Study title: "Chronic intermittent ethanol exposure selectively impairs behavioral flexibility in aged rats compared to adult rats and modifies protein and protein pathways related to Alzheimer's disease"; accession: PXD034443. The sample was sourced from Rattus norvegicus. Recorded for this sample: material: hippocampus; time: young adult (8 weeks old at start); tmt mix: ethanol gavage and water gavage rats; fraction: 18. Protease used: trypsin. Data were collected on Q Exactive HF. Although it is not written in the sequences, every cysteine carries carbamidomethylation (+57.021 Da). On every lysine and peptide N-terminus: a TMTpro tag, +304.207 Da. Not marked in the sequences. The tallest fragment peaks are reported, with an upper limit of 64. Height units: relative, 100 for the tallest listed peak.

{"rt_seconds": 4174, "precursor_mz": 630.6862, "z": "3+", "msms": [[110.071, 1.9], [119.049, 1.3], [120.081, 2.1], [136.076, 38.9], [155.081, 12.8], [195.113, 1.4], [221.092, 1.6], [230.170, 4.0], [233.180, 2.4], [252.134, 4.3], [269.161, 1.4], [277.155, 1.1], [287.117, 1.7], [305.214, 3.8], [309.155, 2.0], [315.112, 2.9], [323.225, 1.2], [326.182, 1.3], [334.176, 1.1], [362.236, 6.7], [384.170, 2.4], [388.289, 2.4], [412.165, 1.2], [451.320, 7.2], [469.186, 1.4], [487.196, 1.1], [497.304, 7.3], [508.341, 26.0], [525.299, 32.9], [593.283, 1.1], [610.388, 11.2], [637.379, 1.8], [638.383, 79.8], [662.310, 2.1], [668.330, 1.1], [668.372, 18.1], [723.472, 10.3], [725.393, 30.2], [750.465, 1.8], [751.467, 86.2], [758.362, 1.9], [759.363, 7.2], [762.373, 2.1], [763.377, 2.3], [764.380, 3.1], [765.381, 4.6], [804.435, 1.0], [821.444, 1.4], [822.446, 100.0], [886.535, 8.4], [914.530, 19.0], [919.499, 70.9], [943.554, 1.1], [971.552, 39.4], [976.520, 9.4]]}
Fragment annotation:
451.320	y1 +K
508.341	y2 +G
668.372	y3 +C
725.393	y4 +G
822.446	y5 +P
919.499	y6 +P
976.520	y7 +G
362.236	b1 +G
525.299	b2 +Y
638.383	b3 +L
751.467	b4 +L
914.530	b5 +Y
971.552	b6 +G
497.304	a2
610.388	a3
723.472	a4
886.535	a5
943.554	a6
155.081	int GP
195.113	int PP
221.092	int YG
252.134	int GPP
277.155	int YL
309.155	int GPPG
315.112	int PGC
334.176	int LYG
412.165	int PPGC
469.186	int PPGCG
136.076	immonium Y
305.214	cleaved tag
Ranking: {"GYLLYGPPGCGK": "99%"}
Molecular formula: C75[13C]14H138N16[15N]4O22S
Share of listed intensity explained: 92%
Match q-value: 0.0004
Protein match: Mitochondrial chaperone BCS1 (Bcs1l, A6JVV4)
Position in protein: 225-236
Neutral mass: 1889.037 Da
Order taken from the database: none